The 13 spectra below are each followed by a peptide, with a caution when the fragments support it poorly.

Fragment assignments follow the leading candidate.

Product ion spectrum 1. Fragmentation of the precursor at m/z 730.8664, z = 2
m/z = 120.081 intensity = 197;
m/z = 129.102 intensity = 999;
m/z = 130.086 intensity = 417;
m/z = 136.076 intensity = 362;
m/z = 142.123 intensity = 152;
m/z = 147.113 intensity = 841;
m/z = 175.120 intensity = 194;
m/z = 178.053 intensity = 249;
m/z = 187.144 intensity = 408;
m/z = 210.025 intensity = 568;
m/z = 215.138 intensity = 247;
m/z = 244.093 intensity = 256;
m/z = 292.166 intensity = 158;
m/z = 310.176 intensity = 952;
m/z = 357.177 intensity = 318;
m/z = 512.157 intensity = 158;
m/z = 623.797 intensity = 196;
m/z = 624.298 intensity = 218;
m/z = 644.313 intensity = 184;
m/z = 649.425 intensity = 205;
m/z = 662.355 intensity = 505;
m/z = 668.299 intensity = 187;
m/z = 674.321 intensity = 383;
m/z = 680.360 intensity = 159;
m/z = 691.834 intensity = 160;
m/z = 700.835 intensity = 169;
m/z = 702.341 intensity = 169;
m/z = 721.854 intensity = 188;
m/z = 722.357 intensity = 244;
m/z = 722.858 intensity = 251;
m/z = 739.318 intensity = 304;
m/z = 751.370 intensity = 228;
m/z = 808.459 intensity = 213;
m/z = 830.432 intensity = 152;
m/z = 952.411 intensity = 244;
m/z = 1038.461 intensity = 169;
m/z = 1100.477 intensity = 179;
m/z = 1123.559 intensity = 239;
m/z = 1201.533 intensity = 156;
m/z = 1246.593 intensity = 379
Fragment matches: {"147.113": "y1 +K", "310.176": "y2 +Y", "680.360": "y5 +EQI", "808.459": "y6 +K", "1246.593": "y10", "623.797": "y10^2", "674.321": "y11^2 +T", "215.138": "b2 +LT", "1038.461": "b9", "129.102": "y1-18", "130.086": "y1-17", "292.166": "y2-18", "662.355": "y5-18", "187.144": "a2", "721.854": "p-18^2", "722.357": "p-17^2", "136.076": "Y immonium", "624.298": "y10^2 isotope", "722.858": "p-17^2 isotope"}
Peptide call: LTSDDVKEQIYK + a sodium ion in place of a proton (+21.982 Da) (site open)
Conf.: good, 90%

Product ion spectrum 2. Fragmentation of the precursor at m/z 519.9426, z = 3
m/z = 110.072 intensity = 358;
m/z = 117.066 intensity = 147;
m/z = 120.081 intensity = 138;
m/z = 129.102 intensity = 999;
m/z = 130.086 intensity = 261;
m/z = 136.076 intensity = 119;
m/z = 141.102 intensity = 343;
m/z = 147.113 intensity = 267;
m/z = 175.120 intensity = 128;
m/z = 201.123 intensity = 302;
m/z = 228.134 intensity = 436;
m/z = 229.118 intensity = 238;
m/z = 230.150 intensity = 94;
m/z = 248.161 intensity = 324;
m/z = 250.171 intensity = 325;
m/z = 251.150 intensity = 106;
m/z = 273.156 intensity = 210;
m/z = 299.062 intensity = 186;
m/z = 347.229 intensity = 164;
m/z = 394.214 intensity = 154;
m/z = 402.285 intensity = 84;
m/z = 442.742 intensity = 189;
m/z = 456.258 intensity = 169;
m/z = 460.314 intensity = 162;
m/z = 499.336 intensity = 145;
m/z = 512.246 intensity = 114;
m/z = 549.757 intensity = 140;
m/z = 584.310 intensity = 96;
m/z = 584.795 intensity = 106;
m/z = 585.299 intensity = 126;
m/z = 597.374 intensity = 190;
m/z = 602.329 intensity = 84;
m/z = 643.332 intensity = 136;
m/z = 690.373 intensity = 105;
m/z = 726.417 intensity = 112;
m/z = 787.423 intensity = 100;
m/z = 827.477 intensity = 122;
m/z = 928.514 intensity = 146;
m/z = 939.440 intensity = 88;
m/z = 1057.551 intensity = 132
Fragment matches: {"147.113": "y1 +K", "248.161": "y2 +T", "347.229": "y3 +V", "460.314": "y4 +L", "597.374": "y5 +H", "726.417": "y6 +E", "928.514": "y8 +TT", "1057.551": "y9 +E", "643.332": "y11^2 +VE", "273.156": "b2 +[Carbamidomethyl]-SK", "549.757": "b9^2", "129.102": "y1-18", "130.086": "y1-17", "230.150": "y2-18", "584.795": "y10-18^2", "117.066": "a1", "201.123": "int VT", "229.118": "int VE", "251.150": "int HL", "110.072": "H immonium", "585.299": "y10-18^2 isotope"}
Peptide call: [Carbamidomethyl]-SKVEETTEHLVTK
Conf.: tentative, 50%
Other possibilities: SK[Carbamidomethyl]VEETTEHLVTK [speculative, 25%]; none of these [speculative, 25%]
Positional isomers that this scan does not fully resolve.

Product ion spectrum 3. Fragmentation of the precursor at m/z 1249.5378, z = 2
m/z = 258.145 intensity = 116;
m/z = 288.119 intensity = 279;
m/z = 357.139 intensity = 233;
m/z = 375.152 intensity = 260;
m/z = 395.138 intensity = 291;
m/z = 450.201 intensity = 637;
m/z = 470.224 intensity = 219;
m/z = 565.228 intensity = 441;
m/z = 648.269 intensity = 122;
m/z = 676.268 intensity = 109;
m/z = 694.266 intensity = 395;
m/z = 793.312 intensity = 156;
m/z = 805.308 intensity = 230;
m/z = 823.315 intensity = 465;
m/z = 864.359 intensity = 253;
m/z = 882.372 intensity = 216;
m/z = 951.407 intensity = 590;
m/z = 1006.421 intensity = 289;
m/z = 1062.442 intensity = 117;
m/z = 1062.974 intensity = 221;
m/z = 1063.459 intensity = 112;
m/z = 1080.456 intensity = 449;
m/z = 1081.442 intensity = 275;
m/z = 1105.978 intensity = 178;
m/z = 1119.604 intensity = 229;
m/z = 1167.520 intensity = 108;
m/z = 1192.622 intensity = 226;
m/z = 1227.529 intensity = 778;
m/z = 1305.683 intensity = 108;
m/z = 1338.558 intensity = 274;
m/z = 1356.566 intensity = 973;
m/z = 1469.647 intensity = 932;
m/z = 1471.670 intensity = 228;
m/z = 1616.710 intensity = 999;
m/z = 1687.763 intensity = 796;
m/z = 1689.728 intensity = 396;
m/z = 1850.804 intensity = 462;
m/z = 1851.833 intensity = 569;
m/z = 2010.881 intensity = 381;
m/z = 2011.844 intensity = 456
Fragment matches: {"450.201": "y3 +C[Carbamidomethyl]E[Methyl]K", "565.228": "y4 +D", "694.266": "y5 +E", "823.315": "y6 +E", "951.407": "y7 +K", "1080.456": "y8 +E", "1227.529": "y9 +F", "1356.566": "y10 +E", "1469.647": "y11 +I", "1616.710": "y12 +F", "1687.763": "y13 +A", "1850.804": "y14 +Y", "2010.881": "y15 +C[Carbamidomethyl]", "1105.978": "y17^2 +SL", "288.119": "b3 +TGE", "375.152": "b4 +S", "648.269": "b6 +LC[Carbamidomethyl]", "882.372": "b8 +YA", "676.268": "y5-18", "805.308": "y6-18", "1062.442": "y8-18", "1338.558": "y10-18", "357.139": "b4-18", "470.224": "b5-18", "793.312": "b7-18", "864.359": "b8-18", "258.145": "int EK", "395.138": "int C[Carbamidomethyl]YA"}
Peptide call: TGESLC[Carbamidomethyl]YAFIEFEKEEDC[Carbamidomethyl]E[Methyl]K
Conf.: fair, 80%
Other possibilities: none of these [speculative, 20%]

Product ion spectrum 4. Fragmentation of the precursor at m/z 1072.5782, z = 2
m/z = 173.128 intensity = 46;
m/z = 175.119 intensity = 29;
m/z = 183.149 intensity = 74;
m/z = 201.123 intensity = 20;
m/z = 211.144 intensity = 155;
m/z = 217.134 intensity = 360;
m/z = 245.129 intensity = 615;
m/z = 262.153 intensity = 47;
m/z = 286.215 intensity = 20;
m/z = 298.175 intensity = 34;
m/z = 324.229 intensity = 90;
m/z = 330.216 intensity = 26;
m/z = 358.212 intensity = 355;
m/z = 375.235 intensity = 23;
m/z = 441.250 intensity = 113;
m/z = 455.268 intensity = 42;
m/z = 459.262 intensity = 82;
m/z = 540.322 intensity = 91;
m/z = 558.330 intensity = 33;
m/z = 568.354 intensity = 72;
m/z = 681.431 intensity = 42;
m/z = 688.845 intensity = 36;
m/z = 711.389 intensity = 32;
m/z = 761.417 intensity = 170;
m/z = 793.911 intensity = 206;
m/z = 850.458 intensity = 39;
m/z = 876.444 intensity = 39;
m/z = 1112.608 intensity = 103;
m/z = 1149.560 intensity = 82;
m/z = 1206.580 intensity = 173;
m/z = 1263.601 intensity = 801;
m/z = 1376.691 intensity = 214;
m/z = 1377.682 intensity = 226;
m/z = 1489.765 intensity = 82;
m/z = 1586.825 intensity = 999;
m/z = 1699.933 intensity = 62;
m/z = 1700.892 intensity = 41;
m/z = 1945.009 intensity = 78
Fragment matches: {"175.119": "y1 +R", "262.153": "y2 +S", "375.235": "y3 +L", "761.417": "y6 +D[Carbamidomethyl]TI", "876.444": "y7 +D", "1149.560": "y9 +C[Carbamidomethyl]I", "1206.580": "y10 +G", "1263.601": "y11 +G", "1376.691": "y12 +L", "688.845": "y12^2", "1489.765": "y13 +L", "1586.825": "y14 +P", "793.911": "y14^2", "850.458": "y15^2 +L", "201.123": "b2 +TV", "298.175": "b3 +P", "558.330": "b5 +FL", "358.212": "y3-17", "540.322": "b5-18", "173.128": "a2", "183.149": "int LP-28", "211.144": "int LP", "217.134": "int PF-28", "245.129": "int PF", "324.229": "int LPL", "455.268": "int PFLP", "568.354": "int PFLPL", "681.431": "int PFLPLL", "1377.682": "y12 isotope"}
Peptide call: TVPFLPLLGGC[Carbamidomethyl]IDD[Carbamidomethyl]TILSR
Conf.: fair, 70%
Other possibilities: none of these [speculative, 30%]

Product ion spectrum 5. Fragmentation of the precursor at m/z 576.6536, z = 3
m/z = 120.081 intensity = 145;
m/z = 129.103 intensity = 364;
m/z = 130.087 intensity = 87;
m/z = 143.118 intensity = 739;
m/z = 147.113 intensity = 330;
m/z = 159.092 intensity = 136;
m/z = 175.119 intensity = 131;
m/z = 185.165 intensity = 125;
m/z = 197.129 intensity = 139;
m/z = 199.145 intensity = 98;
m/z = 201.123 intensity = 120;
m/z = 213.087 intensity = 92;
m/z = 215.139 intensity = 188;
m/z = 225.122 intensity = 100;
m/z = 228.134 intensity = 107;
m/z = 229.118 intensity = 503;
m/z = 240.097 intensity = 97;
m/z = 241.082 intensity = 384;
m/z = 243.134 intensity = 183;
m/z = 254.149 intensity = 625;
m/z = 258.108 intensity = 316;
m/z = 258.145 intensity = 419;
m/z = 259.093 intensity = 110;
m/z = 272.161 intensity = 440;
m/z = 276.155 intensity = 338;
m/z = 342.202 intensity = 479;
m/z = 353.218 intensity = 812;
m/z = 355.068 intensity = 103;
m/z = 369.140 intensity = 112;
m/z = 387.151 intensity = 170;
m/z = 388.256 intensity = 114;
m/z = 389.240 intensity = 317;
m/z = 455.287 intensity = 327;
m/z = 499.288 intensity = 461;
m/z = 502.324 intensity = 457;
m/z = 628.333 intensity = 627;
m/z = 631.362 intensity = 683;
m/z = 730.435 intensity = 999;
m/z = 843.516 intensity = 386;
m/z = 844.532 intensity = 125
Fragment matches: {"147.113": "y1 +K", "276.155": "y2 +E", "389.240": "y3 +I", "502.324": "y4 +L", "631.362": "y5 +E", "730.435": "y6 +V", "843.516": "y7 +I", "272.161": "b2 +[Carbamidomethyl]-LT", "499.288": "b4 +VQ", "628.333": "b5 +E", "129.103": "y1-18", "130.087": "y1-17", "258.145": "y2-18", "254.149": "b2-18", "353.218": "b3-18", "143.118": "a1", "201.123": "int TV", "215.139": "int EL-28", "225.122": "int EL-18", "228.134": "int VQ", "229.118": "int VE", "240.097": "int QE-18", "241.082": "int EE-18", "243.134": "int EL", "258.108": "int QE", "259.093": "int EE", "342.202": "int IVE", "369.140": "int QEE-18", "387.151": "int QEE", "455.287": "int IVEL"}
Peptide call: [Carbamidomethyl]-LTVQEEQIVELIEK
Conf.: fair, 75%
Other possibilities: none of these [speculative, 25%]

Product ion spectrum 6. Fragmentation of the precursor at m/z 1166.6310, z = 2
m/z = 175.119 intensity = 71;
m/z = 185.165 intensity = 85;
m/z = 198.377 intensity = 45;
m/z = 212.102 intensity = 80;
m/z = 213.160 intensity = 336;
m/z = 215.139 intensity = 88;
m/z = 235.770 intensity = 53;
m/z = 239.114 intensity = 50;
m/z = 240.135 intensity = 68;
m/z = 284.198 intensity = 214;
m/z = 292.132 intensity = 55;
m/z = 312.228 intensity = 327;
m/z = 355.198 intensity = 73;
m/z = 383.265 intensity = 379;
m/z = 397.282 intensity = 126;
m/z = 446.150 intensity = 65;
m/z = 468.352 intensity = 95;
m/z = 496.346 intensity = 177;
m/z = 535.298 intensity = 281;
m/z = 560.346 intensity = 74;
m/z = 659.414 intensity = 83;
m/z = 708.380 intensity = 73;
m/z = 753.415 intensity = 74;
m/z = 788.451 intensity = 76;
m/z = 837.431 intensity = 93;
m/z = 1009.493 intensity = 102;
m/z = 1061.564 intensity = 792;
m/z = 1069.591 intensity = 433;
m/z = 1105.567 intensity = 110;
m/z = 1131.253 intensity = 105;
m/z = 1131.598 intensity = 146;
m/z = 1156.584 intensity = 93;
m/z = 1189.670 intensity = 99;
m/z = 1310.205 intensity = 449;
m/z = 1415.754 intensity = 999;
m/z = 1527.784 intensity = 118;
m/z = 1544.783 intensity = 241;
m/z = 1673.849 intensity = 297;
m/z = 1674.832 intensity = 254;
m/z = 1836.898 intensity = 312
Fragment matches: {"1061.564": "y9", "1189.670": "y10 +K", "1415.754": "y12 +PE", "708.380": "y12^2", "1544.783": "y13 +E", "1673.849": "y14 +E", "837.431": "y14^2", "1836.898": "y15 +Y", "213.160": "b2 +VL", "312.228": "b3 +V", "383.265": "b4 +A", "496.346": "b5 +L", "659.414": "b6 +Y", "788.451": "b7 +E", "1527.784": "y13-17", "185.165": "a2", "468.352": "a5", "212.102": "int PN", "284.198": "int LVA", "355.198": "int PEK", "397.282": "int LVAL"}
Peptide call: VLVALYEEPEKPNSALD[Carbamidomethyl]FLK
Conf.: speculative, 35%
Other possibilities: none of these [fair, 65%]

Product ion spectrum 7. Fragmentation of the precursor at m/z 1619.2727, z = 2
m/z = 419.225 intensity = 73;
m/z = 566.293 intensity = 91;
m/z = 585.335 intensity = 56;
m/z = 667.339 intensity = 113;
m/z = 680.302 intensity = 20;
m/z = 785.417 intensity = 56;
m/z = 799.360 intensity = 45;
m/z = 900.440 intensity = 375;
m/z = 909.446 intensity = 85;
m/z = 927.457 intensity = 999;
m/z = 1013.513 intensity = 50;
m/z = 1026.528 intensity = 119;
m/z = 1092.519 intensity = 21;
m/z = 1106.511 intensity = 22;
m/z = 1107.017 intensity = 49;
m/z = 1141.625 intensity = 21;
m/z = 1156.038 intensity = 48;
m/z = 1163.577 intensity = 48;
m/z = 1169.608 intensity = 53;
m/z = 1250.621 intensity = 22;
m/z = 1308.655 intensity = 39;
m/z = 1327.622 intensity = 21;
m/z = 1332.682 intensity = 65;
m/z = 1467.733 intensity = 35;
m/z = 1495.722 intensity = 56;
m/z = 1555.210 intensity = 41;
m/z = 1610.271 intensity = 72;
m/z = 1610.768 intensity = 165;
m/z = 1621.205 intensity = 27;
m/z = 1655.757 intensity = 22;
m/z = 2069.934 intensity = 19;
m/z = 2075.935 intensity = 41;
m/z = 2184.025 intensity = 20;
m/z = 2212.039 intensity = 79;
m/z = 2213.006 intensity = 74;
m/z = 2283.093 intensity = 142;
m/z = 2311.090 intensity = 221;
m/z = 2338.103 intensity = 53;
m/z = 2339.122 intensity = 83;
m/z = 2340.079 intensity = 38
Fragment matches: {"419.225": "y5", "566.293": "y6 +F", "667.339": "y7 +T", "927.457": "y9 +PY", "2338.103": "y21", "585.335": "b5", "785.417": "b7 +AE", "900.440": "b8 +D", "2311.090": "b20", "1156.038": "b20^2", "909.446": "y9-18", "1327.622": "b23-18^2", "2283.093": "a20", "1610.271": "p-18^2", "1610.768": "p-17^2", "2339.122": "y21 isotope"}
Peptide call: ISRVEAEDVGVYYC[Carbamidomethyl]AN[Deamidated]LQELPYTFGGGTK
Conf.: speculative, 35%
Other possibilities: ISRVEAEDVGVYYC[Carbamidomethyl]ANLQ[Deamidated]ELPYTFGGGTK [speculative, 35%]; none of these [speculative, 30%]
Positional isomers that this scan does not fully resolve.

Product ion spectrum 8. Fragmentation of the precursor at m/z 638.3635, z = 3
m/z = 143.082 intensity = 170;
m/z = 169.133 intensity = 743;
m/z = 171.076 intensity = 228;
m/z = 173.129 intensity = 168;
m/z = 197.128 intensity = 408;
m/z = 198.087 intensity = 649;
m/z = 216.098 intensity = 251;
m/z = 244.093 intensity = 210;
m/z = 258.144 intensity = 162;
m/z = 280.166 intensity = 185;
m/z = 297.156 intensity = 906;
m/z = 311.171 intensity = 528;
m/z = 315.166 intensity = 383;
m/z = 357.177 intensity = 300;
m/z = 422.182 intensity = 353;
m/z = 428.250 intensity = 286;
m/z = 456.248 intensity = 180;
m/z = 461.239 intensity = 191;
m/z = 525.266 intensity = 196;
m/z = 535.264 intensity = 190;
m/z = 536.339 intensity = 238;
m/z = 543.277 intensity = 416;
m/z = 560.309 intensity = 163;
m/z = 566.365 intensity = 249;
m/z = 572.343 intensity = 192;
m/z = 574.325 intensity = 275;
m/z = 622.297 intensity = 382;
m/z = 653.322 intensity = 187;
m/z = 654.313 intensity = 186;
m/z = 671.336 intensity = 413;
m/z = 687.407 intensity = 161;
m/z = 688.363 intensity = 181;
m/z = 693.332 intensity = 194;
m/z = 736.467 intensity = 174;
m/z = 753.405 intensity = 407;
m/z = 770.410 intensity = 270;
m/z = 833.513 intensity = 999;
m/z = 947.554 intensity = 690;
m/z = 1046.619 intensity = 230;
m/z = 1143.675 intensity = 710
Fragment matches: {"536.339": "y4", "736.467": "y6 +SL", "833.513": "y7 +P", "947.554": "y8 +N", "1046.619": "y9 +V", "1143.675": "y10 +P", "572.343": "y10^2", "216.098": "b2 +[Carbamidomethyl]-GT", "315.166": "b3 +V", "428.250": "b4 +L", "543.277": "b5 +D", "671.336": "b6 +Q", "770.410": "b7 +V", "198.087": "b2-18", "297.156": "b3-18", "525.266": "b5-18", "653.322": "b6-18", "654.313": "b6-17", "169.133": "int VP-28", "197.128": "int VP", "244.093": "int DQ", "311.171": "int PVN", "357.177": "int LDQ", "456.248": "int VLDQ", "461.239": "int PSLY", "574.325": "int PSLYL", "687.407": "int PSLYLI"}
Peptide call: [Carbamidomethyl]-GTVLDQVPVNPSLYLIK
Conf.: fair, 75%
Other possibilities: none of these [speculative, 25%]

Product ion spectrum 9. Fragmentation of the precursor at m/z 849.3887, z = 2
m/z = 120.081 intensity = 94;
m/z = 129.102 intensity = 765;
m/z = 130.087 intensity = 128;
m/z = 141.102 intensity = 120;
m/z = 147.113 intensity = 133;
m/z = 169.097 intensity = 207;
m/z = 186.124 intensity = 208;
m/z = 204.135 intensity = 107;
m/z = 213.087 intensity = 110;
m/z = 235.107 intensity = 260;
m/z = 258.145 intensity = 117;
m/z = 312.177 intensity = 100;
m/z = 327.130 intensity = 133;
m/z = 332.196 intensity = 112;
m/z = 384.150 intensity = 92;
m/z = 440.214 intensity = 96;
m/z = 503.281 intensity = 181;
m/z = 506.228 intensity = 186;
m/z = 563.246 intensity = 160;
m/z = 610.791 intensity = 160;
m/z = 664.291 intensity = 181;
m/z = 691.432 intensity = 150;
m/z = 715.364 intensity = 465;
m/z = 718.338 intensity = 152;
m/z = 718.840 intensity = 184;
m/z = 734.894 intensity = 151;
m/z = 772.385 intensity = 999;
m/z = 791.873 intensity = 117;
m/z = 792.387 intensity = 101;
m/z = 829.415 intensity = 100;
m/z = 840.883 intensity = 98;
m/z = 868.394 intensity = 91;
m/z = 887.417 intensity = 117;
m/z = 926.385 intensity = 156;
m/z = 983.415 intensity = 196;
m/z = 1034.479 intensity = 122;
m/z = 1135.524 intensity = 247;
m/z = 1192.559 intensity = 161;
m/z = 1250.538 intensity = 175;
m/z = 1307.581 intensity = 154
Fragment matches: {"147.113": "y1 +K", "503.281": "y4 +NLE", "715.364": "y6 +PD", "887.417": "y7 +D[Carbamidomethyl]", "1034.479": "y8 +F", "1135.524": "y9 +T", "1192.559": "y10 +G", "1307.581": "y11 +D", "718.338": "y12^2 +K", "791.873": "y13^2 +F", "506.228": "b4", "563.246": "b5 +G", "664.291": "b6 +T", "983.415": "b8 +FD[Carbamidomethyl]", "129.102": "y1-18", "130.087": "y1-17", "258.145": "y2-18", "235.107": "a2", "840.883": "p-17^2", "213.087": "int PD", "327.130": "int PDN", "440.214": "int PDNL", "120.081": "F immonium", "718.840": "y12^2 isotope"}
Peptide call: DFKDGTFD[Carbamidomethyl]PDNLEK
Conf.: speculative, 35%
Other possibilities: DFKDGTFDPD[Carbamidomethyl]NLEK [speculative, 35%]; none of these [speculative, 30%]
Positional isomers that this scan does not fully resolve.

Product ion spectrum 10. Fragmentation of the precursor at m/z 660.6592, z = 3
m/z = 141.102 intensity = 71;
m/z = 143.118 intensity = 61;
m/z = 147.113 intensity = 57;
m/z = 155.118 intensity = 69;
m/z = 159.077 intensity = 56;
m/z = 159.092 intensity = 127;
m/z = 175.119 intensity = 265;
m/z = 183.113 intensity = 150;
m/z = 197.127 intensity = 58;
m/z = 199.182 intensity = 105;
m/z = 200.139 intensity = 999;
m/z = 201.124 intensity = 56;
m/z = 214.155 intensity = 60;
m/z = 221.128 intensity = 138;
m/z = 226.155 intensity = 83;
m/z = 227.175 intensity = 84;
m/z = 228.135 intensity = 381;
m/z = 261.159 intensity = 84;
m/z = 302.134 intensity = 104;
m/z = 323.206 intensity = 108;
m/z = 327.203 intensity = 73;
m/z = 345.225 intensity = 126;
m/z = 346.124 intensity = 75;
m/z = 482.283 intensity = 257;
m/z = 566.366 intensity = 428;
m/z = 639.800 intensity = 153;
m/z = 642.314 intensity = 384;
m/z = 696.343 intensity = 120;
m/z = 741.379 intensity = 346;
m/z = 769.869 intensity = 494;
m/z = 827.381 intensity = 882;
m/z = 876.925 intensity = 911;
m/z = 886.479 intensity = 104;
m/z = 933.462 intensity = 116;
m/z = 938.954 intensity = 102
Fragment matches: {"175.119": "y1 +R", "345.225": "y3 +VA", "482.283": "y4 +H", "642.314": "y5 +C[Carbamidomethyl]", "741.379": "y6 +V", "639.800": "y11^2", "696.343": "y12^2 +L", "769.869": "y13^2 +F", "827.381": "y14^2 +D", "876.925": "y15^2 +V", "933.462": "y16^2 +L", "228.135": "b2 +NL", "327.203": "b3 +V", "200.139": "a2", "159.077": "int TG", "261.159": "int FL"}
Peptide call: NLVDFLTGEEVVC[Carbamidomethyl]HVAR with a sodium ion in place of a proton (+21.982 Da) (unlocalised)
Conf.: good, 90%

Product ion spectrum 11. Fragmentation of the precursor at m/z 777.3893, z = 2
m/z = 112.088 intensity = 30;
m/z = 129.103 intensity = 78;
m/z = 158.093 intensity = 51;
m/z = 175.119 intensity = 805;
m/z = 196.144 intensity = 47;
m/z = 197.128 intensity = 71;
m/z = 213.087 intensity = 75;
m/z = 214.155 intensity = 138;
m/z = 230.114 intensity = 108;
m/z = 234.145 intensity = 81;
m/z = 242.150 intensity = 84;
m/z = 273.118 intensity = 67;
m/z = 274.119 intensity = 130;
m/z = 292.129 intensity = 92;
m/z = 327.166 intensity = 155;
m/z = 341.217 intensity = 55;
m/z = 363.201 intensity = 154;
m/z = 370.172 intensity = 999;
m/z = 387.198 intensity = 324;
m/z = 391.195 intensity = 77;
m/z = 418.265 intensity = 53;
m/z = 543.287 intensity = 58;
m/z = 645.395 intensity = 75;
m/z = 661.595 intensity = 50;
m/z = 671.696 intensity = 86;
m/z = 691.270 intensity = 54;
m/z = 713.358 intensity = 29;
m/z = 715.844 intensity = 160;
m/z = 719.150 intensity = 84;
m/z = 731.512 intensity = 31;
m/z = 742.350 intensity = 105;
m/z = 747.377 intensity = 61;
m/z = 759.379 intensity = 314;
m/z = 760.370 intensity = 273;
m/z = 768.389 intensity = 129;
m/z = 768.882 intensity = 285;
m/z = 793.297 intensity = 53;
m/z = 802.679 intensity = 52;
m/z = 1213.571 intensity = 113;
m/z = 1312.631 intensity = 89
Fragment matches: {"234.145": "y2 +SK", "418.265": "y4 +LA", "1213.571": "y11", "1312.631": "y12 +V", "713.358": "y13^2 +L", "242.150": "b2 +QL", "341.217": "b3 +V", "129.103": "y1-18", "214.155": "a2", "768.389": "p-18^2", "768.882": "p-17^2"}
Peptide call: QLVSDEDKAQLASK and a sodium ion in place of a proton (+21.982 Da), position not fixed by the fragments
Conf.: tentative, 40%
Other possibilities: none of these [tentative, 60%]

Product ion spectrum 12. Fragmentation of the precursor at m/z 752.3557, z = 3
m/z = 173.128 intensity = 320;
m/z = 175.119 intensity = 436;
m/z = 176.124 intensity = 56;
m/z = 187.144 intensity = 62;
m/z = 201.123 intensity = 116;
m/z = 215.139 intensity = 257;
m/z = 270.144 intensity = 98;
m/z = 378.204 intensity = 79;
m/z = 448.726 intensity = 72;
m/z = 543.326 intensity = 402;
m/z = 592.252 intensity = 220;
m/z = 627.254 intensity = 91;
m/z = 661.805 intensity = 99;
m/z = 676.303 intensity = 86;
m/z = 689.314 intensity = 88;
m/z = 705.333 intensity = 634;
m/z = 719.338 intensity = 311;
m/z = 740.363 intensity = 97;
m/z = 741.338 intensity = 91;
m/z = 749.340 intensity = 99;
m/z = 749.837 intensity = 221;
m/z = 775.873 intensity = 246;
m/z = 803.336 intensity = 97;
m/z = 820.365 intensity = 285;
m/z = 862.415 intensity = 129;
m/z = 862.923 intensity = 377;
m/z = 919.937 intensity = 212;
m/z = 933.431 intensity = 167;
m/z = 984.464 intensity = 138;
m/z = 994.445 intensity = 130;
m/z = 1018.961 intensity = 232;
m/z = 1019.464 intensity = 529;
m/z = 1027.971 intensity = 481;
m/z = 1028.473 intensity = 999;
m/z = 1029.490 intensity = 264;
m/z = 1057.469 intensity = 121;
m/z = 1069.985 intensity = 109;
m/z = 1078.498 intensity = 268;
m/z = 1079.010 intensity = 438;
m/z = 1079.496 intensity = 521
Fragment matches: {"175.119": "y1 +R", "592.252": "y5", "705.333": "y6 +L", "820.365": "y7 +D", "749.340": "y13^2", "862.415": "y15^2 +LI", "919.937": "y16^2 +D", "984.464": "y17^2 +E", "1027.971": "y18^2 +S", "1078.498": "y19^2 +T", "719.338": "y19^3", "201.123": "b2 +VT", "803.336": "y7-17", "627.254": "y11-18^2", "1018.961": "y18-18^2", "1019.464": "y18-17^2", "1069.985": "y19-17^2", "270.144": "b3-18", "173.128": "a2", "176.124": "y1 isotope", "1028.473": "y18^2 isotope"}
Peptide call: VTSEDLILIGNELDLAC[Carbamidomethyl]GER plus a calcium ion in place of two protons (+37.947 Da), site not determined
Conf.: good, 90%

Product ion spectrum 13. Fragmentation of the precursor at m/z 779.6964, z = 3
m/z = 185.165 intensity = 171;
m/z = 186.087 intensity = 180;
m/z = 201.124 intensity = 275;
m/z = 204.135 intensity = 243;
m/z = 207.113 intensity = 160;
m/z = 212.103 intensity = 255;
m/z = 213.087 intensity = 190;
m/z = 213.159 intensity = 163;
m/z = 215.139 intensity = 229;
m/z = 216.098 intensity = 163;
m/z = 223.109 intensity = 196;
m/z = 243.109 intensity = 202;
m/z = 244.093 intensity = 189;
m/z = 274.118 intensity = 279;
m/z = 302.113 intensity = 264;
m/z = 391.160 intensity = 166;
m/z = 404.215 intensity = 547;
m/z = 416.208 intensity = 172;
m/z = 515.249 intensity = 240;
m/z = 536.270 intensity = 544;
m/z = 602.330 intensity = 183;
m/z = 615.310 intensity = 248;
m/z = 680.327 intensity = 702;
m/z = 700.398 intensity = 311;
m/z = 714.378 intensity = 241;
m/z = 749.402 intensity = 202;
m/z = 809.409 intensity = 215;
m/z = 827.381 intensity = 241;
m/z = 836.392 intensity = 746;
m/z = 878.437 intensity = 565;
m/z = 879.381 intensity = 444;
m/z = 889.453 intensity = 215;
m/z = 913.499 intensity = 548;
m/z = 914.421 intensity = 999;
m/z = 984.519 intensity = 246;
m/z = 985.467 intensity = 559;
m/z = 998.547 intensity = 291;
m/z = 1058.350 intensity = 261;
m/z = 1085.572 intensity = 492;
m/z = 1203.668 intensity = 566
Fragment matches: {"204.135": "y1 +K[Carbamidomethyl]", "404.215": "y3 +AE", "680.327": "y5 +FE", "914.421": "y7 +SF", "985.467": "y8 +A", "244.093": "b3 +GGE", "889.453": "b9", "515.249": "y4-18", "836.392": "y14-18^2", "216.098": "a3"}
Peptide call: GGESIFGQLYGDQASFFEAEK[Carbamidomethyl]
Conf.: speculative, 30%
Other possibilities: GGESIFGQLYGDQASFFEAE[Carbamidomethyl]K [speculative, 5%]; none of these [fair, 65%]
Positional isomers that this scan does not fully resolve.

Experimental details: The material is from Homo sapiens. Paclitaxel-arrested 293T cells lysed, anti-FLAG immunoprecipitation, SDS-PAGE, in-gel tryptic digestion; nano-LC C18 120 min gradient, Q Exactive HF-X DDA, ion trap CID MS/MS; Sequest HT/Proteome Discoverer and SAINT scoring. Sample conditions: strain: HEK293T; material: cells; treatment: paclitaxel (mitotic arrest); time: mitosis; medium: DMEM with 10% fetal bovine serum; extract: anti-FLAG immunoprecipitation, in-gel digest. Cleaved with trypsin. Fragmented using HCD.